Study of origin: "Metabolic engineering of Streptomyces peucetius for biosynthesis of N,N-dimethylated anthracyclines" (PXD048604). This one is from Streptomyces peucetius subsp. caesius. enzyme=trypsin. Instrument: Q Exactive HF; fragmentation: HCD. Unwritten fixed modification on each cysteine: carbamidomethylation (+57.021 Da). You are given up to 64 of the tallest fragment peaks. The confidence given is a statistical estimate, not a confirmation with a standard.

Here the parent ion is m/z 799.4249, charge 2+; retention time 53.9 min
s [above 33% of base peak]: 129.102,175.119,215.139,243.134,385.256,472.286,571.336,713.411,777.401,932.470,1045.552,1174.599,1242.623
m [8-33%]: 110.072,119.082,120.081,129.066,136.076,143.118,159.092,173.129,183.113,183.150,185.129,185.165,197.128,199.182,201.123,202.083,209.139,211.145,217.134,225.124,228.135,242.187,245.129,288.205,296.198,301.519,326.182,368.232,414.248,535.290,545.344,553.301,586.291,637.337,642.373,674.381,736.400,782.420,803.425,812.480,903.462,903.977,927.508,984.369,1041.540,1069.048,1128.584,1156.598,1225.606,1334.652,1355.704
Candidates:
* EIINSNDVAAWPLR [99%]
Modified residues: none
Molecular formula: C71H112N20O22
Cleavages seen: 12 of 13
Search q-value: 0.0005
Neutral mass: 1596.835 Da
Fragment assignments:
- a2+, 215.139
- y3+, 385.256
- b2+, 243.134
- y1+, 175.119
- y6+, 713.411
- y11+, 1242.623
- y4+, 571.336
- y10+, 1128.584
- y7+, 812.480
- internal-IN, 228.135
- y8+, 927.508
- y9+, 1041.540
- y11-NH3+, 1225.606
- internal-PL-CO, 183.150
- y12+, 1355.704
- y5+, 642.373
- y3-NH3+, 368.232
- y2+, 288.205
- b2-H2O+, 225.124
- internal-PL, 211.145
- internal-NS, 202.083
- immonium W, 159.092